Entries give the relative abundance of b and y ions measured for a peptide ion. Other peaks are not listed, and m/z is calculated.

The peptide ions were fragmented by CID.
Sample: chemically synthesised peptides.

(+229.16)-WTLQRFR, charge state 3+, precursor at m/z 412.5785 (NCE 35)
517.297,100 [b2]
457.774,76 [b5^2]
531.308,35 [b6^2]
322.187,28 [y2]
175.119,24 [y1]
630.381,23 [b3]
360.219,9 [y5^2]
416.250,8 [b1]
303.677,7 [y4^2]
758.440,6 [b4]
606.347,5 [y4]
239.648,3 [y3^2]
478.288,3 [y3]
820.479,1 [y6]

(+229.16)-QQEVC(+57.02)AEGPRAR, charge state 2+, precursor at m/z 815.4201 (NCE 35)
1074.509,100 [b7]
556.331,71 [y5]
615.330,43 [b3]
728.364,37 [b11^2]
714.398,33 [b4]
756.411,22 [y7]
692.846,20 [b10^2]
874.429,20 [b5]
1015.510,20 [y9]
1455.721,18 [b11]
358.229,16 [b1]
486.287,16 [b2]
945.466,16 [b6]
1228.583,12 [b9]
636.809,8 [y11^2]
1131.530,8 [b8]
402.257,6 [y3]
458.725,6 [y8^2]
572.780,6 [y10^2]
685.374,6 [y6]
246.156,4 [y2]
499.310,4 [y4]
916.442,4 [y8]
1144.553,4 [y10]
1384.684,4 [b10]
1272.611,2 [y11]

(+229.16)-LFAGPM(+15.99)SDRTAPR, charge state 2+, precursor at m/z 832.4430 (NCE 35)
600.358,100 [y5]
802.417,90 [y7]
1064.528,68 [b8]
444.257,16 [y4]
561.360,16 [b3]
343.254,14 [b1]
490.323,12 [b2]
618.381,11 [b4]
745.387,10 [b12^2]
696.861,9 [b11^2]
661.342,6 [b10^2]
1046.505,5 [y9]
272.172,4 [y2]
715.385,4 [y6]
1392.714,4 [b11]
1489.767,4 [b12]
1103.526,3 [y10]
1174.563,3 [y11]
1220.630,3 [b9]
1321.677,3 [b10]
610.818,1 [b9^2]
862.469,1 [b6]

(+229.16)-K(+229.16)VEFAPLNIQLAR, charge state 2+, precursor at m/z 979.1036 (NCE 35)
1370.779,100 [y12]
924.562,77 [y8]
1033.645,75 [b5]
587.428,74 [b1]
1142.668,72 [y10]
679.416,68 [b8^2]
799.987,64 [b10^2]
1271.711,64 [y11]
815.539,62 [b3]
735.958,45 [b9^2]
962.608,44 [b4]
686.497,32 [b2]
995.600,31 [y9]
892.048,28 [b12^2]
1783.088,27 [b12]
856.529,17 [b11^2]
1357.824,16 [b8]
1470.908,16 [b9]
1598.967,12 [b10]
622.394,11 [b7^2]
1243.781,11 [b7]
1712.051,9 [b11]
714.426,8 [y6]
600.383,7 [y5]
487.299,6 [y4]
685.893,4 [y12^2]
359.240,3 [y3]
565.852,3 [b6^2]
827.510,3 [y7]
1130.697,2 [b6]
571.838,1 [y10^2]
636.359,1 [y11^2]

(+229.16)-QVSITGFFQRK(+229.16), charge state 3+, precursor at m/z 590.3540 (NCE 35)
706.417,100 [y10^2]
807.504,88 [y4]
657.413,52 [b4]
376.276,30 [y1]
358.229,29 [b1]
656.882,29 [y9^2]
815.482,27 [b6]
962.551,20 [b7]
457.297,17 [b2]
544.329,17 [b3]
330.721,14 [y3^2]
613.366,12 [y8^2]
697.393,12 [b10^2]
758.461,11 [b5]
1112.641,6 [y7]
506.301,5 [y6^2]
556.824,5 [y7^2]
1011.594,5 [y6]
1109.619,5 [b8]
188.642,3 [y1^2]
404.256,3 [y4^2]
477.790,3 [y5^2]
266.692,2 [y2^2]
532.377,2 [y2]
660.435,2 [y3]
954.572,2 [y5]

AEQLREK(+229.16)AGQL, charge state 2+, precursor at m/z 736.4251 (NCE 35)
727.373,100 [b6]
636.385,75 [y9^2]
670.878,61 [b10^2]
606.849,25 [b9^2]
578.338,19 [b8^2]
874.520,16 [y6]
745.477,14 [y5]
598.331,11 [b5]
542.819,9 [b7^2]
572.356,6 [y8^2]
515.814,5 [y7^2]
329.146,3 [b3]
442.230,3 [b4]
1030.621,3 [y7]
1155.668,3 [b8]
364.190,2 [b6^2]
1212.690,2 [b9]

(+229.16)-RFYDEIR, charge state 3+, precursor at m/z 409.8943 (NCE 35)
470.740,100 [b5^2]
288.203,37 [y2]
527.282,36 [b6^2]
417.246,29 [y3]
532.273,26 [y4]
175.119,20 [y1]
193.639,10 [b1^2]
348.705,10 [b3^2]
533.340,7 [b2]
406.219,6 [b4^2]
267.173,4 [b2^2]
695.336,4 [y5]
696.403,3 [b3]
842.404,3 [y6]
386.271,2 [b1]
940.473,2 [b5]

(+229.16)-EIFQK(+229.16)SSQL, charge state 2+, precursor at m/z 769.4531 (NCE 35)
703.906,100 [b8^2]
639.877,52 [b7^2]
1066.609,49 [y7]
359.213,38 [b1]
596.361,37 [b6^2]
552.845,36 [b5^2]
1179.693,32 [y8]
472.297,27 [b2]
791.482,25 [y5]
747.424,24 [b4]
619.365,20 [b3]
919.541,20 [y6]
1104.682,5 [b5]
1278.746,4 [b7]
1191.714,3 [b6]

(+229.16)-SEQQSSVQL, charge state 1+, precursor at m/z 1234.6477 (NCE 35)
975.494,100 [b7]
876.426,89 [b6]
1103.553,65 [b8]
702.362,56 [b4]
789.410,56 [y7]
574.303,35 [b3]
446.261,30 [y4]
918.453,2 [y8]

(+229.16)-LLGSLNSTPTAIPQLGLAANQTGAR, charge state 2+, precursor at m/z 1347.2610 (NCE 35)
1296.702,100 [y13]
1397.820,36 [b12]
1678.923,36 [y17]
1015.599,33 [b8]
1284.736,24 [b11]
827.519,12 [b6]
1409.786,12 [y14]
914.551,11 [b7]
958.506,11 [y10]
713.476,6 [b5]
1213.699,6 [b10]
456.338,5 [b2]
600.392,5 [b4]
788.401,5 [y8]
1480.823,5 [y15]
1779.971,5 [y18]
1867.003,5 [y19]
1071.591,4 [y11]
1981.046,4 [y20]
513.360,2 [b3]
646.327,2 [y6]
717.364,2 [y7]
740.915,2 [y15^2]
901.485,2 [y9]
1736.016,2 [b15]
532.284,1 [y5]
1581.871,1 [y16]
1622.932,1 [b14]
1977.158,1 [b18]